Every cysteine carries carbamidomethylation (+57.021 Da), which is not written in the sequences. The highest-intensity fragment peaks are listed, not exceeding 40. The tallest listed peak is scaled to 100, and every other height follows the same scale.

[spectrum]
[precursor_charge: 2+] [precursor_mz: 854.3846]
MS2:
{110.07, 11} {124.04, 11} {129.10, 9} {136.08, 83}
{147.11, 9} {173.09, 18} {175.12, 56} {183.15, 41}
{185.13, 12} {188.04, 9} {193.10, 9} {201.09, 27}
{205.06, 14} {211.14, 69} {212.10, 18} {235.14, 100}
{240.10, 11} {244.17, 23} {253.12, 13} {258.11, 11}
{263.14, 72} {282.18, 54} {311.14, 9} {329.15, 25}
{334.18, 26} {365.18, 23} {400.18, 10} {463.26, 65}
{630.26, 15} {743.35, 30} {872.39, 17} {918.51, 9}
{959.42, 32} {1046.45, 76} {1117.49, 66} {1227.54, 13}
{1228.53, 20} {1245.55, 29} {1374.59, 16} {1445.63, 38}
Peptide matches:
#1 YVAEQASSELN[-17.0265]GWDR	70%
#2 something else	30%
Measured neutral mass: 1706.755 Da
Peak assignments: 136.08 immonium Y, 173.09 internal-AE-CO, 175.12 y1, 201.09 internal-AE, 235.14 a2, 240.10 internal-EQ-H2O, 258.11 internal-EQ, 263.14 b2, 311.14 internal-AEQ-H2O, 329.15 internal-AEQ, 334.18 b3, 400.18 internal-AEQA, 630.26 y5, 743.35 y6, 872.39 y7, 959.42 y8, 1046.45 y9, 1117.49 y10, 1227.54 y11-H2O, 1228.53 y11-NH3, 1245.55 y11, 1374.59 y12, 1445.63 y13

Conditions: Organisms in this study: Spodoptera frugiperda and Trichoplusia ni. Experimental condition: strain: Sf21; material: cells; extract: tryptic peptides, high pH reversed-phase prefractionated; method: MaxQuant Andromeda peak list, HCD FTMS. Cleaved with trypsin. Peaks come from MaxQuant's processed lists, in which most multiply charged fragments are given as 1+.